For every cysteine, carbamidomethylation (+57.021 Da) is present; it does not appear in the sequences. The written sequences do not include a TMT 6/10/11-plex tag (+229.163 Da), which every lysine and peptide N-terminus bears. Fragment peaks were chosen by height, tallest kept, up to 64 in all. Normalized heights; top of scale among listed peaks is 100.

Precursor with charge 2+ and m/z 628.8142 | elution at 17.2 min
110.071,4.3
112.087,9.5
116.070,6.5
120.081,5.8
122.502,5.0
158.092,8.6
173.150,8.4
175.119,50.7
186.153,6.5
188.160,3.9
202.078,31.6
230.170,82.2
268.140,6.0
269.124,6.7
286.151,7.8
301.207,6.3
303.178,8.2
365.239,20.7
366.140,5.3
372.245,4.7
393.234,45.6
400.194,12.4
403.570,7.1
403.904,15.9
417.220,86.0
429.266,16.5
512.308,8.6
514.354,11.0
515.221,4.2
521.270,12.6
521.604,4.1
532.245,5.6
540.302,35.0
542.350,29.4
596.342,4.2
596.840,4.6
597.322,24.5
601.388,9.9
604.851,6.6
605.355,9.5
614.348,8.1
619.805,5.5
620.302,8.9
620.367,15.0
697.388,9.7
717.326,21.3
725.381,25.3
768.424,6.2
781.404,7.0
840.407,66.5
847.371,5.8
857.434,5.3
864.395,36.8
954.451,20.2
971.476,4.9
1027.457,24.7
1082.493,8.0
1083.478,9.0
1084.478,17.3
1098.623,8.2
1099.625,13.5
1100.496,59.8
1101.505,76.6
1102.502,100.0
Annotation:
ion	m/z
y3	417.220
whole tag	230.170
b5	840.407
y1	175.119
b1	393.234
y7	864.395
b2	540.302
b4	725.381
b3	597.322
y6	717.326
a1	365.239
b6	954.451
y3-NH3	400.194
a4	697.388
imm R-NH3	112.087
parent-NH3++	620.302
a2	512.308
y1-NH3	158.092
y2	303.178
y2-NH3	286.151
imm F	120.081
y7-NH3	847.371
y4	532.245
parent-H2O++	619.805
y4-NH3	515.221
Interpretation: YFGQDNQR - secure, 99%
Modified residues: only the fixed ones | Chemical formula: C52[13C]4H82N15[15N]O17 | Theoretical neutral mass: 1255.6148 Da | Precursor mass error: -0.8 ppm | Backbone bonds with an ion: 7 of 7 | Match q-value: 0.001 | Observed mass: 1255.614 Da

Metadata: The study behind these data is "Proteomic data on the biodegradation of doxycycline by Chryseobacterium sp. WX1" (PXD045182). Sample source (organism): Chryseobacterium sp. P567. The sample: strain: WX1; material: cells; time: 24 h; medium: doxycycline degradation medium. The protease here was trypsin. The fragmentation method was HCD, and the measurements were made on Orbitrap Exploris 480.